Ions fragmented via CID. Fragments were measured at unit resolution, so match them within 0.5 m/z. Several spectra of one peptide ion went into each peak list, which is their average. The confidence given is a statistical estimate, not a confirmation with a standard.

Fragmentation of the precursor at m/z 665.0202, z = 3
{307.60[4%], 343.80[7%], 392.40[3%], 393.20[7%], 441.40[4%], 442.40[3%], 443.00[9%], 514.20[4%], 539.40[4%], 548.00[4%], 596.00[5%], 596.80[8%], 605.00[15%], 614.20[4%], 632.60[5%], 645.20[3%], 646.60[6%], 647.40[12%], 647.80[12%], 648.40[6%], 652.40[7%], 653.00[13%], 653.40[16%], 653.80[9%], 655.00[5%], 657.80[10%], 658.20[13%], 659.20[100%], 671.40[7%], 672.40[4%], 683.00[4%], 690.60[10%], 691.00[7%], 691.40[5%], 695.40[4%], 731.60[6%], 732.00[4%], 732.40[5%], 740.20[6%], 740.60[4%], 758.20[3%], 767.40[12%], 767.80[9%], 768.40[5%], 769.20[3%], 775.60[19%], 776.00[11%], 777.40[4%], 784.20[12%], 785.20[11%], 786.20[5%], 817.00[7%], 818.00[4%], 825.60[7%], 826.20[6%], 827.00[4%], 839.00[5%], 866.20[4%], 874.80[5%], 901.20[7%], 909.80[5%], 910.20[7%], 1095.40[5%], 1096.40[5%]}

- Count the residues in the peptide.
  Its length is 19 residues.

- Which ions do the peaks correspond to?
  614.20 -> y6, 740.20 -> y14 2+, 775.60 -> y15 2+, 443.00 -> b4, 514.20 -> b5, 784.20 -> b7, 1095.40 -> b10, 690.60 -> b13 2+, 909.80 -> b18 2+, 605.00 -> b11 2+ or y12 2+, 659.20 -> prec-H2O 3+

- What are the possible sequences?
  (ac)-STLVANRPVDLNGPEAAAR
Confidence: 99%
Could also be: -